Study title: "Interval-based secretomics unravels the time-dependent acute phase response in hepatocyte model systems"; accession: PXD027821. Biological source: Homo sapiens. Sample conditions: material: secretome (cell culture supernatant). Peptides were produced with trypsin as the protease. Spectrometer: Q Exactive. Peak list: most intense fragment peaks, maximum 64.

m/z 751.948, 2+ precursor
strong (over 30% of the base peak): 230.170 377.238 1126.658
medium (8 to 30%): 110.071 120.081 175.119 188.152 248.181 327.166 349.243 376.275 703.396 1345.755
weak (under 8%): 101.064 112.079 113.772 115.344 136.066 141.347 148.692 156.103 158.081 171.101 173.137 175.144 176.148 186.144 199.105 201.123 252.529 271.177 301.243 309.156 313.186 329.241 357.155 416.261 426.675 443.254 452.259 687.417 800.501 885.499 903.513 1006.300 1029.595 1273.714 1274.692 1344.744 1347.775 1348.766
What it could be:
* [+229.1629]-FPTQISLAQLR, probability 99%
Elemental formula: C66[13C]4H116N17[15N]O18; Calculated monoisotopic mass: 1501.8820 Da; Matched intensity: 66%; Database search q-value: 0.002; Organism: Homo sapiens; Order not shown by the fragments: T3-Q4, L7-A8, Q9-L10
Interpreted peaks: 230.170 = whole tag; 1126.658 = y10; 377.238 = b1; 349.243 = a1; 175.119 = y1; 120.081 = immonium F; 703.396 = b4; 327.166 = PTQ internal; 309.156 = PTQ-H2O internal; 687.417 = y6; 885.499 = b6-H2O; 800.501 = y7; 416.261 = y3; 903.513 = b6; 1029.595 = y9; 313.186 = LAQ internal; 271.177 = y2-NH3